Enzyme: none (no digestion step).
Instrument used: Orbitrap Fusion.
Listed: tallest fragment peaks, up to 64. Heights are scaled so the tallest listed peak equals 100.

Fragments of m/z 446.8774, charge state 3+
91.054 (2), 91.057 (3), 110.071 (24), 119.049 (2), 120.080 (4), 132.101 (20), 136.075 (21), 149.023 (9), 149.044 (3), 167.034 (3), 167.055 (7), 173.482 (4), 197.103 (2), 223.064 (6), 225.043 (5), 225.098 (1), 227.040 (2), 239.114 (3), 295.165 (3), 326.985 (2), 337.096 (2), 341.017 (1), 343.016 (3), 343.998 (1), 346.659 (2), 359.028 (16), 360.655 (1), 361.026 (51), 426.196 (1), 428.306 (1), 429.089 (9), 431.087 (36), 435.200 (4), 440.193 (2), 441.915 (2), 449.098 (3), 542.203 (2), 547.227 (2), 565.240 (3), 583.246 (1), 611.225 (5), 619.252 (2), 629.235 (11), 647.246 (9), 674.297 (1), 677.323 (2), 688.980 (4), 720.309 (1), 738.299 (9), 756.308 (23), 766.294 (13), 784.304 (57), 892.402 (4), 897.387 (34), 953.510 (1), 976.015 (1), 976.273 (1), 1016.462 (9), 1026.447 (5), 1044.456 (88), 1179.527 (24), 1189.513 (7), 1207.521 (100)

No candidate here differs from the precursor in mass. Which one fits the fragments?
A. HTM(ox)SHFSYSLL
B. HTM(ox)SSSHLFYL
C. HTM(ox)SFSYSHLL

Answer: B
Match counts for b and y ions: 3 for A, 8 for B and 3 for C.

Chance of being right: 0.99
Fragment assignments:
mz,ion
1207.52,b10
1044.46,b9
784.30,b7
897.39,b8
110.07,Imm-H
1179.53,a10
756.31,a7
136.08,Imm-Y
132.10,y1
766.29,b7-H2O
629.24,b6-H2O
647.25,b6
1016.46,a9
1189.51,b10-H2O
1026.45,b9-H2O
120.08,Imm-F
239.11,b2
295.17,y2
440.19,b8-H2O++
619.25,a6
197.10,SH-CO internal
542.20,b5-H2O
583.25,b6-CH4SO
720.31,b7-CH4SO
225.10,SH internal